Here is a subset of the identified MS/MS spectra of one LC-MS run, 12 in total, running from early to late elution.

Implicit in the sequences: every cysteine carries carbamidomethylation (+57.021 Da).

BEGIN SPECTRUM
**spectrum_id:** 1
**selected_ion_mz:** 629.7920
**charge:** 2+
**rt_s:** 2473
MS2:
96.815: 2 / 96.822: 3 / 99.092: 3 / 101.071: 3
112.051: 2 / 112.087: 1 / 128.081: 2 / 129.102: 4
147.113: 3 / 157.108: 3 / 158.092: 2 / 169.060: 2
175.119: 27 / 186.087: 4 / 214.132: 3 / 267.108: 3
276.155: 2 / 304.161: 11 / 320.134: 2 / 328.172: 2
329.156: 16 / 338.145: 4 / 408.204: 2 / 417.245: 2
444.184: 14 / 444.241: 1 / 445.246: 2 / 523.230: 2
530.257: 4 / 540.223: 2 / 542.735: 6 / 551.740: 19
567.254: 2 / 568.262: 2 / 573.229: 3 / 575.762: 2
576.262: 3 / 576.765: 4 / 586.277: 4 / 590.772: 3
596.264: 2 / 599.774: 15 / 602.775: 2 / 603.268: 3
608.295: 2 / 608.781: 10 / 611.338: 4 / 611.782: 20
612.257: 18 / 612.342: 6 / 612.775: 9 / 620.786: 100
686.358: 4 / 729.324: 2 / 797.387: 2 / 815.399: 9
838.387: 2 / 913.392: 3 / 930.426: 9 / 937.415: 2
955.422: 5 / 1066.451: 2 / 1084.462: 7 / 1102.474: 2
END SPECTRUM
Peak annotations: 175.119: y(1) +R, 304.161: y(2) +E, 530.257: y(4) +PE, 686.358: y(5) +R, 815.399: y(6) +E, 408.204: y(6)(2+), 930.426: y(7) +D, 523.230: y(8)(2+) +D, 214.132: b(2) +GR, 329.156: b(3) +D, 444.184: b(4) +D, 573.229: b(5) +E, 729.324: b(6) +R, 955.422: b(8) +PE, 1084.462: b(9) +E, 542.735: b(9)(2+), 157.108: y(1)-H2O, 158.092: y(1)-NH3, 797.387: y(6)-H2O, 913.392: y(7)-NH3, 937.415: b(8)-H2O, 1066.451: b(9)-H2O, 620.786: precursor-H2O(2+), 112.087: Imm-R-NH3
Candidates, best first:
  GRDDERPEER (confidence 98%)

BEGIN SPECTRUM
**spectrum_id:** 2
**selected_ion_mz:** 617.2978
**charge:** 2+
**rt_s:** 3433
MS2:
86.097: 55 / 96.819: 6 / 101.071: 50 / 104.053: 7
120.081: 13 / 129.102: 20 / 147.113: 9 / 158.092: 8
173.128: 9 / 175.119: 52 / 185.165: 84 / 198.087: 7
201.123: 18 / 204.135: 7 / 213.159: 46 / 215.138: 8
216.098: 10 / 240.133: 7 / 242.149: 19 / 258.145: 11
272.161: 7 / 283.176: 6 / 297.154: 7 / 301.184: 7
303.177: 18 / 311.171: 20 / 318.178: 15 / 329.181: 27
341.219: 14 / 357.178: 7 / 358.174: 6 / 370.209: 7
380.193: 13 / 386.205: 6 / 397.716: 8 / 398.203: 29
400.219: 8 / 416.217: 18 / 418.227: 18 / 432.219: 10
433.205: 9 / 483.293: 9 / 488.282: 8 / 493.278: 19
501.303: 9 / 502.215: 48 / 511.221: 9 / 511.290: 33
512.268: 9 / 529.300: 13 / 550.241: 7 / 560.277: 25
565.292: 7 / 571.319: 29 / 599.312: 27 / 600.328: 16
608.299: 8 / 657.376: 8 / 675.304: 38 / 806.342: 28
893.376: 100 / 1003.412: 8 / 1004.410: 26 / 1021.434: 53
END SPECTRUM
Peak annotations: 175.119: y(1) +R, 303.177: y(2) +Q, 432.219: y(3) +E, 560.277: y(4) +Q, 675.304: y(5) +D, 806.342: y(6) +M, 893.376: y(7) +S, 1021.434: y(8) +Q, 511.221: y(8)(2+), 213.159: b(2) +VL, 341.219: b(3) +Q, 158.092: y(1)-NH3, 1004.410: y(8)-NH3, 502.215: y(8)-H2O(2+), 185.165: a(2), 198.087: int QS-H2O, 216.098: int QS, 242.149: int LQ, 311.171: int LQS-H2O, 329.181: int LQS, 86.097: Imm-L/I, 101.071: Imm-Q, 104.053: Imm-M
Candidates, best first:
  VLQSMDQEQR (confidence 99%)

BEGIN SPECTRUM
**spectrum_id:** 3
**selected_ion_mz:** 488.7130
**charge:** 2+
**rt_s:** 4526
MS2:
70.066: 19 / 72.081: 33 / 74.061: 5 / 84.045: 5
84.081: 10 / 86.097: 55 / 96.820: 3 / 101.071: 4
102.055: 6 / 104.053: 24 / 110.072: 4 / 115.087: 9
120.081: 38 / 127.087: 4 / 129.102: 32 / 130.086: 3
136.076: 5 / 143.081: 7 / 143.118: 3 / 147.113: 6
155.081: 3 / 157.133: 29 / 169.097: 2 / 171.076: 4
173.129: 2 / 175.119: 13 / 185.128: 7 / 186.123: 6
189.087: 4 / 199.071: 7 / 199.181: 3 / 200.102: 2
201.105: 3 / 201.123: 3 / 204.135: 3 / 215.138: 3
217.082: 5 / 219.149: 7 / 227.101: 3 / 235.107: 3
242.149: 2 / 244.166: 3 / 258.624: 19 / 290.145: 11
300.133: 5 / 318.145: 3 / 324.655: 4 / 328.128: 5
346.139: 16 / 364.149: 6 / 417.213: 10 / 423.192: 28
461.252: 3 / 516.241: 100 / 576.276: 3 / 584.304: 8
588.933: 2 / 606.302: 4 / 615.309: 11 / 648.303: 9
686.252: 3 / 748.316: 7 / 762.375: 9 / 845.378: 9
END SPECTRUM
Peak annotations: 147.113: y(1) +K, 461.252: y(3) +WQ, 576.276: y(4) +D, 845.378: y(7) +PGD, 423.192: y(7)(2+), 129.102: y(1)-H2O, 130.086: y(1)-NH3, 201.105: a(2), 70.066: Imm-P, 84.045: Imm-Q-NH3, 84.081: Imm-K-NH3, 101.071: Imm-Q, 104.053: Imm-M
Candidates, best first:
  MPGDDWQK (confidence 95%)

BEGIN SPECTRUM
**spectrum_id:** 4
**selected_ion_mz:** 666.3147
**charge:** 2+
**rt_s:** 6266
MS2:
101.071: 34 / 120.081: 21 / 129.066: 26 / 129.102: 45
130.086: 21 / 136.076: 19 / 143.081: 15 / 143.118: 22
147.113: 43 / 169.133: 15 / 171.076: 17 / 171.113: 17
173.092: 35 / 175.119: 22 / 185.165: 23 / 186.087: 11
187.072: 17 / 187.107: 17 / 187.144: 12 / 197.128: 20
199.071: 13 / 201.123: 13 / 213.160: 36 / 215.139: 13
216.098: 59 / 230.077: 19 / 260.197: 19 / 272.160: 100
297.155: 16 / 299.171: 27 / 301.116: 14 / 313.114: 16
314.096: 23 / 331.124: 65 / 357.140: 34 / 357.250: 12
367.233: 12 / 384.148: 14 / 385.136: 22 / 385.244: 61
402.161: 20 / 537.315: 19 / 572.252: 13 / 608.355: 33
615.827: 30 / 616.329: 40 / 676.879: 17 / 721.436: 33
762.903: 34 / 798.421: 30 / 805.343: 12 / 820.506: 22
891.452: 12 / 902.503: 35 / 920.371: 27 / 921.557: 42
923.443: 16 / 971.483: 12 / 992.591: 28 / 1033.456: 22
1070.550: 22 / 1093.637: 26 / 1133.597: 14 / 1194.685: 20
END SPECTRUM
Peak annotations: 147.113: y(1) +K, 805.343: y(6), 920.371: y(7) +D, 1033.456: y(8) +L, 171.113: b(2) +LG, 299.171: b(3) +Q, 129.102: y(1)-H2O, 130.086: y(1)-NH3, 572.252: y(9)-H2O(2+), 143.118: a(2), 101.071: Imm-Q
Candidates, best first:
  LGQLDNQDWDK (confidence 90%)

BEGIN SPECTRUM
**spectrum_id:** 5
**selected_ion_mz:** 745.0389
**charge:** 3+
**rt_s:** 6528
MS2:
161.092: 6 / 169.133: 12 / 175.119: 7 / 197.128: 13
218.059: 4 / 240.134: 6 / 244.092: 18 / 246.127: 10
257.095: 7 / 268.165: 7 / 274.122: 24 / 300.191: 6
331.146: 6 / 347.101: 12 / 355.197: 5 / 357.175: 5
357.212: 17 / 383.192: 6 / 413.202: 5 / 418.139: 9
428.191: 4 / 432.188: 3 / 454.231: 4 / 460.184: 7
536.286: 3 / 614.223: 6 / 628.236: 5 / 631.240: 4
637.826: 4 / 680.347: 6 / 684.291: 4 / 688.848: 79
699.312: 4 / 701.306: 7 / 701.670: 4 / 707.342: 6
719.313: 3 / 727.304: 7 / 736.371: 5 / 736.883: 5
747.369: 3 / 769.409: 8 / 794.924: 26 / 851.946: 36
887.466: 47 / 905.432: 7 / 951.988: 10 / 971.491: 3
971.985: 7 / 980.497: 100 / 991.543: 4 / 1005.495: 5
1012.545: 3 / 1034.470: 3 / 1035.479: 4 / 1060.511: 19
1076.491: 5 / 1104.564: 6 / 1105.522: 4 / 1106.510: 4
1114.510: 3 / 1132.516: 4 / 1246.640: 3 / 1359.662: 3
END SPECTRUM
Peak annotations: 175.119: y(1) +R, 536.286: y(4) +PYT, 688.848: y(12)(2+), 794.924: y(14)(2+) +VL, 851.946: y(15)(2+) +N, 887.466: y(16)(2+) +A, 951.988: y(17)(2+) +E, 980.497: y(18)(2+) +G, 1060.511: y(19)(2+) +C, 707.342: y(19)(3+), 274.122: b(2) +IC, 331.146: b(3) +G, 460.184: b(4) +E, 1359.662: y(12)-NH3, 736.883: y(13)-NH3(2+), 971.491: y(18)-H2O(2+), 971.985: y(18)-NH3(2+), 628.236: b(6)-NH3, 727.304: b(7)-NH3, 246.127: a(2), 432.188: a(4), 218.059: int CG, 347.101: int CGE, 418.139: int CGEA
Candidates, best first:
  ICGEANVLPSSTNPTRPYTR (confidence 90%)

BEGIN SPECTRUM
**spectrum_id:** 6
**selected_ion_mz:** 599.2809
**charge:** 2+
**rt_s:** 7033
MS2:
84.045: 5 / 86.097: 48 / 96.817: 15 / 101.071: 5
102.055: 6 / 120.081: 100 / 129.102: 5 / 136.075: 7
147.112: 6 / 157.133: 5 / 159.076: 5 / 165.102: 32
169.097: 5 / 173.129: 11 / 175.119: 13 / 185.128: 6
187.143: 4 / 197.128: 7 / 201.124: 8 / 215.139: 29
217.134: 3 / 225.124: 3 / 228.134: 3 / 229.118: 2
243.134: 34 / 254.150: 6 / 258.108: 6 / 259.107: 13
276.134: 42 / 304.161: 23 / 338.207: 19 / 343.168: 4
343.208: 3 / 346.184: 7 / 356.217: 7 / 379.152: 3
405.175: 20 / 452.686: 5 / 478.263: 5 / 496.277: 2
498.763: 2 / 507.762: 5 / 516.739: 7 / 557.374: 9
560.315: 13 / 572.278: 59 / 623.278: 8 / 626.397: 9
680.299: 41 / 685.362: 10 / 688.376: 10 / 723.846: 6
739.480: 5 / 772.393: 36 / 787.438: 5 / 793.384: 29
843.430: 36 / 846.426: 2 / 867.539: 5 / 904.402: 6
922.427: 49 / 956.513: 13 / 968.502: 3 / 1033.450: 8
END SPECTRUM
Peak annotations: 175.119: y(1) +R, 304.161: y(2) +E, 623.278: y(5) +GFD, 680.299: y(6) +G, 793.384: y(7) +L, 922.427: y(8) +E, 276.134: b(2) +FQ, 405.175: b(3) +E, 1033.450: y(9)-NH3, 516.739: y(9)-H2O(2+), 259.107: b(2)-NH3, 228.134: int LGG, 258.108: int QE, 84.045: Imm-E-H2O, 86.097: Imm-L/I, 101.071: Imm-Q, 102.055: Imm-E, 120.081: Imm-F
Candidates, best first:
  FQELGGFDER (confidence 99%)
Probably mixed in: ELLASLPEGNR/2 at m/z 599.83, with 243.134: b(2), 346.184: y(3), 356.217: b(3), 572.278: y(5), 685.362: y(6), 772.393: y(7), 843.430: y(8), 956.513: y(9)

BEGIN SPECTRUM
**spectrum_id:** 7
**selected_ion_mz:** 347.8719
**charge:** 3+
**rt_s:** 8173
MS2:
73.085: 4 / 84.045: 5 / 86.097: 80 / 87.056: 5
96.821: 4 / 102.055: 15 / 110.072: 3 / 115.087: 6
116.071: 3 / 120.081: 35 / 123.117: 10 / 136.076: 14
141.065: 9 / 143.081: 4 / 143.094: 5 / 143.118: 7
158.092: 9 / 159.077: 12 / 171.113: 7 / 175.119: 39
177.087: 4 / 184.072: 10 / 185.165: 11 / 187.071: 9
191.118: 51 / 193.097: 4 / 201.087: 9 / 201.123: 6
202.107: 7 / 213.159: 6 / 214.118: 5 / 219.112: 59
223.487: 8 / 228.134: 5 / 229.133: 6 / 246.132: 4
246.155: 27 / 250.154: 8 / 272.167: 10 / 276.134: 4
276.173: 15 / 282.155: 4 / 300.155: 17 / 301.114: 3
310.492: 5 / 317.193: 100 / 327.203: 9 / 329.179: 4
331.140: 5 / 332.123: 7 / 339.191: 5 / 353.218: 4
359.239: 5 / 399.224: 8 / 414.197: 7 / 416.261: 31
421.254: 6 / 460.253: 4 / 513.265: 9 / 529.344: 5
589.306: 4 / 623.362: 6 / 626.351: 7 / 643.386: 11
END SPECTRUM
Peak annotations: 175.119: y(1) +R, 246.155: y(2) +A, 317.193: y(3) +A, 416.261: y(4) +V, 529.344: y(5) +L, 643.386: y(6) +N, 187.071: b(2) +AD, 300.155: b(3) +L, 399.224: b(4) +V, 513.265: b(5) +N, 626.351: b(6) +L, 158.092: y(1)-NH3, 159.077: a(2), 115.087: int AA-CO, 143.081: int AA, 143.118: int VA-CO, 171.113: int VA, 185.165: int LV-CO, 213.159: int LV, 214.118: int VN, 228.134: int NL, 327.203: int LVN, 86.097: Imm-L/I, 87.056: Imm-N
Candidates, best first:
  ADLVNLVAAR (confidence 99%)

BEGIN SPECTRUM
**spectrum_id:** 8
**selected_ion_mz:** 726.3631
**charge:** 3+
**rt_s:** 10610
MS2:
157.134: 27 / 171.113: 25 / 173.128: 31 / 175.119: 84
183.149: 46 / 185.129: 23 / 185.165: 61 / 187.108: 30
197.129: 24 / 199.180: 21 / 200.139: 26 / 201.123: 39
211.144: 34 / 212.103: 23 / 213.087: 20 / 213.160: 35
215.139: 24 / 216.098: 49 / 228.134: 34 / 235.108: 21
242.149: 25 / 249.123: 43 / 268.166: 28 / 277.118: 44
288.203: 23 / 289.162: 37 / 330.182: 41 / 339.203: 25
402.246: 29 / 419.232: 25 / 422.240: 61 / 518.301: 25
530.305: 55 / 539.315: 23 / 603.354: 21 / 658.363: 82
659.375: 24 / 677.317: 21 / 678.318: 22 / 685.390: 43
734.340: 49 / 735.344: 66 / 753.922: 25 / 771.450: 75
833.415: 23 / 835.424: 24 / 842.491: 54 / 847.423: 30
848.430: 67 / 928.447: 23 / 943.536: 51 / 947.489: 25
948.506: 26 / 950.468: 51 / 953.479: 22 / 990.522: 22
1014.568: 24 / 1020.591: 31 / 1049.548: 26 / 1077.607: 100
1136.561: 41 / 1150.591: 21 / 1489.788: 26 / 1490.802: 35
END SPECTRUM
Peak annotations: 175.119: y(1) +R, 289.162: y(2) +N, 402.246: y(3) +L, 530.305: y(4) +Q, 658.363: y(5) +Q, 771.450: y(6) +L, 842.491: y(7) +A, 943.536: y(8) +T, 1014.568: y(9) +A, 235.108: b(2) +FS, 419.232: b(4) +LA, 518.301: b(5) +V, 330.182: b(3)-H2O
Candidates, best first:
  FSLAVSGEGADEATALQQLNR (confidence 99%)

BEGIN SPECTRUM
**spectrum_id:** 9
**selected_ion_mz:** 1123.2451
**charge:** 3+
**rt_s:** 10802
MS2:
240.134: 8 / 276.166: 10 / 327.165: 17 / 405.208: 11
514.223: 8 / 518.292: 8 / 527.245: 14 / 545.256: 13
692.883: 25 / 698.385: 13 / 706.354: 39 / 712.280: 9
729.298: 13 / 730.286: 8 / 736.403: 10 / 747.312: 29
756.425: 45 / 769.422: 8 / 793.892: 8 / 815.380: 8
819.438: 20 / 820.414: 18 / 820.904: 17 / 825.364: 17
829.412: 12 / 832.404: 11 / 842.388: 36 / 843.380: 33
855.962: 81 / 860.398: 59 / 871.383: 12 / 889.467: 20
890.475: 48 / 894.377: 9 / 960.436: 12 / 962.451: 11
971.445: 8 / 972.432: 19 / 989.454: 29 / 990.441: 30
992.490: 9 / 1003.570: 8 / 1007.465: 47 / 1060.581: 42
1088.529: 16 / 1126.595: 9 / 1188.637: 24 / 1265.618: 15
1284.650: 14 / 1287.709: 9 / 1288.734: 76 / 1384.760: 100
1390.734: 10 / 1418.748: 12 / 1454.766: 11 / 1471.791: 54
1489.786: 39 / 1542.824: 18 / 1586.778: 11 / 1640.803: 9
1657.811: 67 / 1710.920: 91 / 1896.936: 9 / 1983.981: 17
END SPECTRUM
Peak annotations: 276.166: y(2) +TR, 405.208: y(3) +E, 518.292: y(4) +I, 706.354: y(6) +GM, 819.438: y(7) +L, 890.475: y(8) +A, 1060.581: y(10) +GI, 1188.637: y(11) +Q, 1287.709: y(12) +V, 1384.760: y(13) +P, 692.883: y(13)(2+), 1471.791: y(14) +S, 736.403: y(14)(2+), 1542.824: y(15) +A, 1710.920: y(17) +PA, 855.962: y(17)(2+), 1418.748: y(30)(2+), 960.436: b(13), 1088.529: b(14) +K, 1284.650: b(16) +PV, 1586.778: b(19) +SNT, 793.892: b(19)(2+), 1657.811: b(20) +A, 829.412: b(20)(2+), 1896.936: b(23) +PAA, 1983.981: b(24) +S, 992.490: b(24)(2+), 1454.766: y(14)-NH3, 514.223: b(7)-H2O, 871.383: b(12)-H2O, 820.904: b(20)-NH3(2+), 240.134: int APA, 327.165: int PAAS
Candidates, best first:
  SAASGSAGGGSVAKPVSNTAPAASPVQGIALGMIETR (confidence 99%)

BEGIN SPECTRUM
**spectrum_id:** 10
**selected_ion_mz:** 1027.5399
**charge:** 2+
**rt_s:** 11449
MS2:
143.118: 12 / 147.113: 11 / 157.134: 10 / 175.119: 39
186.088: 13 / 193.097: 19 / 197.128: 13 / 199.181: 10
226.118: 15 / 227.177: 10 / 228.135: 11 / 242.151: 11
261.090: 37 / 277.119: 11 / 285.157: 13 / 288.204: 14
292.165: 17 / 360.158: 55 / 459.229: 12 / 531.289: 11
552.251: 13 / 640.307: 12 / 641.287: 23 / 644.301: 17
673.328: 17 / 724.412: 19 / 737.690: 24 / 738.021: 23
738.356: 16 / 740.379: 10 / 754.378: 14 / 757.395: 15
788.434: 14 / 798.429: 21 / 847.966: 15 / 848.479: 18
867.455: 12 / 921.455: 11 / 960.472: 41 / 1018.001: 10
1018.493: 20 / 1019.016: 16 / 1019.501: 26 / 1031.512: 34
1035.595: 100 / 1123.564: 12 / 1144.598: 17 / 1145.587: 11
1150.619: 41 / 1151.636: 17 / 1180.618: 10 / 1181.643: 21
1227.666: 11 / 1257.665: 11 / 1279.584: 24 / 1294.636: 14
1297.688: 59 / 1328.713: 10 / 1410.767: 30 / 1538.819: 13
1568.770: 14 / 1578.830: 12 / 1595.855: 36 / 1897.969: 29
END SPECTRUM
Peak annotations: 175.119: y(1) +R, 288.204: y(2) +L, 724.412: y(6), 1035.595: y(9) +PTL, 1150.619: y(10) +D, 1297.688: y(11) +F, 1410.767: y(12) +L, 1538.819: y(13) +Q, 1595.855: y(14) +G, 798.429: y(14)(2+), 847.966: y(15)(2+) +V, 261.090: b(2) +ME, 360.158: b(3) +V, 459.229: b(4) +V, 644.301: b(6) +GQ, 757.395: b(7) +L, 1019.501: b(9) +FD, 1578.830: y(14)-NH3, 1019.016: precursor-NH3(2+), 186.088: int GQ, 242.151: int QL, 285.157: int VGQ
Candidates, best first:
  MEVVGQLFDPTLHEAVLR (confidence 99%)

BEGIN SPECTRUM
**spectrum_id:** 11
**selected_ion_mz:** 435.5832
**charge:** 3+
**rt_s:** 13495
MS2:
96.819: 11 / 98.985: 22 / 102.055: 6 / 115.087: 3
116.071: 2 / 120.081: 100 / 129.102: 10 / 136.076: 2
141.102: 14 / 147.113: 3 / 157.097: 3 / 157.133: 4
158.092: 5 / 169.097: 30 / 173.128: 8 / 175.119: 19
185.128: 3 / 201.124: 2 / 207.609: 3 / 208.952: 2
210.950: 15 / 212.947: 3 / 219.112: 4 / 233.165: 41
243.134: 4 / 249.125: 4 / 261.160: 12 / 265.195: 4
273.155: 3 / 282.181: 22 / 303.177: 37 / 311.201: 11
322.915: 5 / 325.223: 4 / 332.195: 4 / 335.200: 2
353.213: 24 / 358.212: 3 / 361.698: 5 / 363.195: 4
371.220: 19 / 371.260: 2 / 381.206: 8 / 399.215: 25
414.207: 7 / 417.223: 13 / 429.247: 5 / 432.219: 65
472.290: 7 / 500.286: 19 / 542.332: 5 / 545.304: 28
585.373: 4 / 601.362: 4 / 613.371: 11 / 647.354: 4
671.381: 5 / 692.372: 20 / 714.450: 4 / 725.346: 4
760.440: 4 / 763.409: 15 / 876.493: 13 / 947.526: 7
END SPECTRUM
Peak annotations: 175.119: y(1) +R, 303.177: y(3) +GA, 432.219: y(4) +E, 545.304: y(5) +I, 273.155: y(5)(2+), 692.372: y(6) +F, 763.409: y(7) +A, 876.493: y(8) +L, 947.526: y(9) +A, 261.160: b(2) +FL, 358.212: b(3) +P, 429.247: b(4) +A, 542.332: b(5) +L, 613.371: b(6) +A, 760.440: b(7) +F, 158.092: y(1)-NH3, 414.207: y(4)-H2O, 207.609: y(4)-H2O(2+), 233.165: a(2), 585.373: a(6), 141.102: int PA-CO, 157.133: int AL-CO, 169.097: int PA, 185.128: int AL, 219.112: int AF, 243.134: int IE, 282.181: int LPA, 332.195: int LAF, 500.286: int PALAF, 102.055: Imm-E, 120.081: Imm-F
Candidates, best first:
  FLPALAFIEGAR (confidence 99%)

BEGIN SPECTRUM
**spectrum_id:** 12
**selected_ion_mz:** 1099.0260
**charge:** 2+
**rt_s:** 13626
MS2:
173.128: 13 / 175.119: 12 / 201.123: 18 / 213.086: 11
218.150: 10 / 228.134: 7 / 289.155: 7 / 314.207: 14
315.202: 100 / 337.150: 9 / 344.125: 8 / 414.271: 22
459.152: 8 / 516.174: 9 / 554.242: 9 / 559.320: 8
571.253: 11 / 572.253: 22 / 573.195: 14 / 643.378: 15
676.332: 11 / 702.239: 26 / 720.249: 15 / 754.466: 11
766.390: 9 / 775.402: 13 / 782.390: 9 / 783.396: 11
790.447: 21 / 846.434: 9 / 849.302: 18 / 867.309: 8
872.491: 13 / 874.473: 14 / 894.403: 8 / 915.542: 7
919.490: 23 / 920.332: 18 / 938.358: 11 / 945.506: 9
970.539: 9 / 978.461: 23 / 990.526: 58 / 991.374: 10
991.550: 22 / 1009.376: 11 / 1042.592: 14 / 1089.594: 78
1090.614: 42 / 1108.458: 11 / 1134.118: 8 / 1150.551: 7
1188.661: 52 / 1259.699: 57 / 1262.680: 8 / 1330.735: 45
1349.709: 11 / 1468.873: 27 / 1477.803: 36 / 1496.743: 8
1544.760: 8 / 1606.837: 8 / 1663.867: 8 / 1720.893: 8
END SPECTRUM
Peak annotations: 218.150: y(2) +AK, 315.202: y(3) +P, 414.271: y(4) +V, 643.378: y(6) +TQ, 790.447: y(7) +F, 919.490: y(8) +E, 990.526: y(9) +A, 1089.594: y(10) +V, 1188.661: y(11) +V, 1259.699: y(12) +A, 1330.735: y(13) +A, 1477.803: y(14) +F, 1606.837: y(15) +E, 1663.867: y(16) +G, 1720.893: y(17) +G, 720.249: b(7), 938.358: b(9) +FA, 1108.458: b(11) +AV, 201.123: y(2)-NH3, 213.086: b(2)-H2O, 344.125: b(3)-H2O, 459.152: b(4)-H2O, 516.174: b(5)-H2O, 573.195: b(6)-H2O, 702.239: b(7)-H2O, 849.302: b(8)-H2O, 991.374: b(10)-H2O, 228.134: int QV
Candidates, best first:
  ETMDGGEFAAVVAEFTQVPAK (confidence 99%)

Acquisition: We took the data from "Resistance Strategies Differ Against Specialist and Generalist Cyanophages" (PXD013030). Sample conditions: organism: Synechococcus; treatment: cyanophage infection. Proteins were proteolysed with trypsin. The spectra come from Q Exactive, and fragmentation was by HCD.